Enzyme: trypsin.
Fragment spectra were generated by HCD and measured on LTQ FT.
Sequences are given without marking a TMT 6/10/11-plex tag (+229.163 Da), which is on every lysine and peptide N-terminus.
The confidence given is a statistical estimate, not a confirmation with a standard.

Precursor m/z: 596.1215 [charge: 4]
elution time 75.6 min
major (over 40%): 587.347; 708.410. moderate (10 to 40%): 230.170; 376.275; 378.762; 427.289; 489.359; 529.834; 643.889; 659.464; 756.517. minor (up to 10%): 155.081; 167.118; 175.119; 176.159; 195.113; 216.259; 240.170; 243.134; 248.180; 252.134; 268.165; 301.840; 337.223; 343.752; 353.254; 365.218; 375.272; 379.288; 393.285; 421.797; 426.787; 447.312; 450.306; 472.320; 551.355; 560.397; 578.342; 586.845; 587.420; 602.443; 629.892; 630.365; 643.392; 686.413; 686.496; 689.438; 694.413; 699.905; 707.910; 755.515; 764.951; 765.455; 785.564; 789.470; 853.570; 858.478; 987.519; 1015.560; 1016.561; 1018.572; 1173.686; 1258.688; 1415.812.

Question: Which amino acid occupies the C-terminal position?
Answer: Lysine, K.

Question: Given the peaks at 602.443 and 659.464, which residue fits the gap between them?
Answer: They sit 57.021 apart, and that matches glycine (G) (residue mass 57.021).

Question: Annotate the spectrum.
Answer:
PG internal: 155.08
PP-CO internal: 167.12
PP internal: 195.11
cleaved tag: 230.17
IE internal: 243.13
PPG internal: 252.13
PGI internal: 268.17
b2++: 343.75
LPPG internal: 365.22
y1: 376.28
y5++: 378.76
b3++: 393.29
b4++: 421.80
y6++: 427.29
b5++: 472.32
y2: 489.36
b6++: 529.83
b7-H2O++: 578.34
b7++: 587.35
y3: 602.44
b8++: 643.89
y4: 659.46
b2: 686.50
b9++: 708.41
y5: 756.52
b10++: 764.95
b10++ isotope: 765.46
b3: 785.56
y6: 853.57
b7: 1173.69
b9: 1415.81

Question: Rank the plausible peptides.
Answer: KVVGTDDIELPPGILK
Confidence in the match: 99%
Alternatives: n/a

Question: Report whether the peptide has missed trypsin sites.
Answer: The enzyme failed to cut after K1, giving a count of 1.